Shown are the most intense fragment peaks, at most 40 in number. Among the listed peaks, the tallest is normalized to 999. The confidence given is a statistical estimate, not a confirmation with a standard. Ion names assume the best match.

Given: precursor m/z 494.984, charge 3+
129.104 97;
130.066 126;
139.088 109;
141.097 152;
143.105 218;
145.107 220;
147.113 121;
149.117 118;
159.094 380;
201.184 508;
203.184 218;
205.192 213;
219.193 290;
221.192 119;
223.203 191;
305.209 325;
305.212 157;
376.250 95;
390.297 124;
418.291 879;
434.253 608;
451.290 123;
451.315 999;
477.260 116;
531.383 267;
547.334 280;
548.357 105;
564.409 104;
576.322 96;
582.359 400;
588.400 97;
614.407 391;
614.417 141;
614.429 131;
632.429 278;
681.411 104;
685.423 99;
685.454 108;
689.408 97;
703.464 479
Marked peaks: {"305.21": "whole tag", "390.30": "a1", "418.29": "b1", "451.32": "y1", "531.38": "b2", "582.36": "y2", "614.42": "b3-H2O", "632.43": "b3", "685.45": "b4-H2O", "703.46": "b4"}
Rank 1: [iTRAQ8plex]-LITAVVMK[iTRAQ8plex]
Certainty: confident
Mods: an iTRAQ 8-plex tag on the N-terminus and an iTRAQ 8-plex tag on K8
Molecular formula: C54[13C]14H123N15[15N]2O16S
Monoisotopic mass: 1481.9465 Da
Intensity explained: 40%
Cleavages seen: 6 of 7
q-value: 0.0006
Protein: Protein transport protein Sec31A (SEC31A, A0ABI7YAX8)
Location: 628-635
Species: Felis catus
Observed mass: 1481.930 Da

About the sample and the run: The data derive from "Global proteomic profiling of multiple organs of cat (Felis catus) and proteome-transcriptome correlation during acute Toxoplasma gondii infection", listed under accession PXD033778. The sample was sourced from Felis catus. Sample conditions: time: 7 days post-infection. Enzyme: trypsin. MS instrument: TripleTOF 5600.